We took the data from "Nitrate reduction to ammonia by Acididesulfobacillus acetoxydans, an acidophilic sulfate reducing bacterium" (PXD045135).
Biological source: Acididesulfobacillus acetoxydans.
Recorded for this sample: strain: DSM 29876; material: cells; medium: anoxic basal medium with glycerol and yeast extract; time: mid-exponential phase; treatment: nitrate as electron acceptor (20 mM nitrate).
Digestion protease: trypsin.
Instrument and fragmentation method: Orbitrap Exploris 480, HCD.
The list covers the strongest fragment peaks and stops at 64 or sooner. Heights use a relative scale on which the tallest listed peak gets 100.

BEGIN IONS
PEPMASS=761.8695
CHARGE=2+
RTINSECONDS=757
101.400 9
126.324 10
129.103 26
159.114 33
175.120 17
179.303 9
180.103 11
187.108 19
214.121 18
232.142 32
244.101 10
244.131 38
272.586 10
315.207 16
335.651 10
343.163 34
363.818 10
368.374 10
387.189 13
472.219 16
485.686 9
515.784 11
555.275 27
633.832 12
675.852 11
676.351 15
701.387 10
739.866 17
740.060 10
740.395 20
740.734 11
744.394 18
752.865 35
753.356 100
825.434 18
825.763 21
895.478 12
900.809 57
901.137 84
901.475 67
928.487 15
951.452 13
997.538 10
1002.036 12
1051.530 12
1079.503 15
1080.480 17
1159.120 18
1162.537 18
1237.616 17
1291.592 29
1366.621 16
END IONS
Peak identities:
175.12,y1
232.14,y2
472.22,b4
752.87,precursor-H2O^2
753.36,precursor-NH3^2
1051.53,y11
1162.54,b12
1291.59,b13
1366.62,y14
Best hit: REGEIFGGTGTGEGR
Confidence in the match: probable
Alternatives: n/a
Theoretical neutral mass: 1521.7172 Da; Intensity explained: 25%; Bond coverage: 5 of 14; Species: Acididesulfobacillus acetoxydans; Neutral mass: 1521.724 Da